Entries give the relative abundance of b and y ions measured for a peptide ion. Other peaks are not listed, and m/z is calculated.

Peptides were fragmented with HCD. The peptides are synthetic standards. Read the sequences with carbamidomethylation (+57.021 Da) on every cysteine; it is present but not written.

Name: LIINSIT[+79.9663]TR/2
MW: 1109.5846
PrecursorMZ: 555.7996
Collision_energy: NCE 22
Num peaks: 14
175.119 3 y1
227.175 81 b2
340.259 17 b3
442.716 43 y7²⁺
454.302 8 b4
457.181 11 y3
499.258 5 y8²⁺
541.334 7 b5
570.265 11 y4
654.419 2 b6
657.297 25 y5
771.340 55 y6
884.424 100 y7
997.508 4 y8

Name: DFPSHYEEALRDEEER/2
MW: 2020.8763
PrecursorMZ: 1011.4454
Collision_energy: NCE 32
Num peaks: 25
175.119 17 y1
263.103 1 b2
304.162 22 y2
433.204 6 y3
562.247 18 y4
584.246 2 b5
677.274 5 y5
719.826 1 y11²⁺
747.310 2 b6
788.355 6 y12²⁺
831.871 3 y13²⁺
859.868 1 b14²⁺
876.352 3 b7
880.398 16 y14²⁺
924.390 3 b15²⁺
953.932 100 y15²⁺
1005.395 2 b8
1017.496 4 y8
1146.539 3 y9
1345.617 4 b11
1438.645 1 y11
1460.644 5 b12
1589.687 2 b13
1718.729 4 b14
1847.772 2 b15

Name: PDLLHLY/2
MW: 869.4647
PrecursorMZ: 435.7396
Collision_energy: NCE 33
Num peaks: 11
182.081 44 y1
213.087 75 b2
288.661 81 b5²⁺
295.165 46 y2
326.171 94 b3
432.224 100 y3
439.255 40 b4
545.308 14 y4
576.314 93 b5
658.392 18 y5
773.419 68 y6

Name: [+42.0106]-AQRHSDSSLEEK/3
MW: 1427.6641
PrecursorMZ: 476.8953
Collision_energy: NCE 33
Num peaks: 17
147.113 65 y1
268.140 51 b4²⁺
276.155 45 y2
311.656 27 b5²⁺
369.170 100 b6²⁺
398.215 40 b3
412.686 40 b7²⁺
456.202 85 b8²⁺
512.744 20 b9²⁺
535.274 37 b4
577.265 40 b10²⁺
605.314 14 y5
692.346 41 y6
737.333 16 b6
807.373 24 y7
894.405 16 y8
911.397 18 b8

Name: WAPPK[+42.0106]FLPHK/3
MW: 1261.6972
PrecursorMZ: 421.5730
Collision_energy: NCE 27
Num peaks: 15
147.113 7 y1
247.658 1 y4²⁺
258.124 10 b2
284.172 7 y2
311.671 1 b5²⁺
381.224 29 y3
452.229 12 b4
454.771 17 y7²⁺
503.298 100 y8²⁺
538.816 14 y9²⁺
622.335 2 b5
641.377 15 y5
769.403 3 b6
811.482 3 y6
908.535 18 y7

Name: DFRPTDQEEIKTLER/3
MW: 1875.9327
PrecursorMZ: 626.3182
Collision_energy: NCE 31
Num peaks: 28
175.119 24 y1
263.103 5 b2
304.162 6 y2
323.698 18 y5²⁺
380.240 24 y6²⁺
417.246 15 y3
419.204 21 b3
430.698 7 b7²⁺
444.761 9 y7²⁺
495.220 15 b8²⁺
509.282 4 y8²⁺
518.293 100 y4
559.741 7 b9²⁺
573.312 18 y9²⁺
617.304 23 b5
630.825 2 y10²⁺
646.388 84 y5
729.875 23 y12²⁺
730.854 9 b12²⁺
732.331 48 b6
759.472 34 y6
787.396 2 b13²⁺
860.390 27 b7
888.515 23 y7
989.432 29 b8
1017.557 9 y8
1118.475 51 b9
1231.559 21 b10

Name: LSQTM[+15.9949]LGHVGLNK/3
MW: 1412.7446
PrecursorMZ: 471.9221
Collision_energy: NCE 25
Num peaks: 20
147.113 5 y1
201.123 20 b2
261.156 5 y2
362.709 4 y7²⁺
374.240 1 y3
419.251 3 y8²⁺
431.261 10 y4
492.768 7 y9²⁺
530.330 6 y5
543.292 40 y10²⁺
577.265 1 b5
607.322 35 y11²⁺
634.327 1 b12²⁺
650.838 100 y12²⁺
667.389 3 y6
724.410 8 y7
837.494 4 y8
984.530 3 y9
1040.519 2 b10
1085.577 3 y10

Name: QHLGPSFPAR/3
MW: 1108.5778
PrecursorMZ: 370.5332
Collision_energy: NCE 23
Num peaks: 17
172.108 31 y3²⁺
175.119 9 y1
245.642 4 y4²⁺
246.156 7 y2
266.125 3 b2
267.145 2 b5²⁺
310.661 3 b6²⁺
337.685 2 y6²⁺
343.209 100 y3
379.209 4 b3
384.195 1 b7²⁺
436.230 8 b4
490.277 11 y4
577.309 8 y5
620.315 18 b6
731.383 1 y7
767.383 4 b7

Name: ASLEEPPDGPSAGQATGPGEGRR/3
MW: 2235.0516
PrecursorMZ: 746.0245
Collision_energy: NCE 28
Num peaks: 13
175.119 2 y1
272.160 2 b3
388.242 1 y3
401.203 4 b4
530.246 3 b5
670.837 3 y14²⁺
699.348 36 y15²⁺
756.861 6 y16²⁺
805.388 15 y17²⁺
853.914 100 y18²⁺
918.435 16 y19²⁺
982.956 12 y20²⁺
1039.499 2 y21²⁺

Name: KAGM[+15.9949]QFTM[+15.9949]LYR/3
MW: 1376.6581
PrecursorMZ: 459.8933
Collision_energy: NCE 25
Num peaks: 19
175.119 14 y1
200.139 2 b2
202.602 1 b4²⁺
266.631 11 b5²⁺
299.655 10 y4²⁺
338.182 39 y2
340.165 6 b6²⁺
350.178 19 y5²⁺
390.689 28 b7²⁺
404.196 8 b4
423.713 8 y6²⁺
451.266 65 y3
532.255 63 b5
598.302 100 y4
679.323 23 b6
699.349 97 y5
780.371 9 b7
846.418 15 y6
927.406 3 b8

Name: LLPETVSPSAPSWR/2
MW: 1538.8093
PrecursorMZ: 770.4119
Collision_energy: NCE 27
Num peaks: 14
175.119 1 y1
227.175 4 b2
545.283 8 y4
616.320 3 y5
653.387 3 b6
657.328 100 y12²⁺
703.352 2 y6
713.870 3 y13²⁺
800.405 41 y7
887.437 43 y8
986.505 12 y9
1087.553 14 y10
1216.596 3 y11
1313.648 11 y12

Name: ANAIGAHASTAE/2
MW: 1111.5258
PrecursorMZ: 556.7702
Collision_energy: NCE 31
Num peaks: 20
148.060 52 y1
186.087 98 b2
219.098 27 y2
257.124 100 b3
320.145 3 y3
370.208 7 b4
447.725 2 b10²⁺
478.214 2 y5
498.267 1 b6
615.273 16 y6
635.326 5 b7
686.310 7 y7
706.363 8 b8
743.332 93 y8
793.395 9 b9
856.416 42 y9
894.443 13 b10
927.453 38 y10
965.480 10 b11
1041.496 2 y11

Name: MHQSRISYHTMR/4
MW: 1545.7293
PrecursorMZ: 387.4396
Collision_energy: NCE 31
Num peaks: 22
175.119 58 y1
204.107 2 y3²⁺
269.107 33 b2
272.637 17 y4²⁺
306.159 33 y2
320.653 6 b5²⁺
354.168 2 y5²⁺
355.187 19 y8³⁺
397.165 3 b3
397.684 2 y6²⁺
407.207 100 y3
420.711 14 b7²⁺
426.884 8 y10³⁺
458.213 2 b11³⁺
472.570 70 y11³⁺
502.243 3 b8²⁺
544.266 27 y4
575.793 44 y9²⁺
639.822 75 y10²⁺
794.361 10 y6
840.414 6 b7
907.445 6 y7

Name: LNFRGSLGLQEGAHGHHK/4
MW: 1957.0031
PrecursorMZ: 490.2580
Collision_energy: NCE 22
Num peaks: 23
147.113 4 y1
228.134 8 b2
334.162 3 y9³⁺
371.856 3 y10³⁺
372.188 3 y7²⁺
390.864 6 y11³⁺
394.724 3 b7²⁺
423.235 3 b8²⁺
428.558 5 y12³⁺
436.710 5 y8²⁺
478.252 5 y4
500.739 19 y9²⁺
528.610 3 y15³⁺
557.281 11 y10²⁺
577.633 67 y16³⁺
585.792 35 y11²⁺
604.640 5 b17³⁺
615.647 100 y17³⁺
642.334 9 y12²⁺
675.357 5 b6
769.397 5 b15²⁺
788.441 3 b7
845.463 6 b8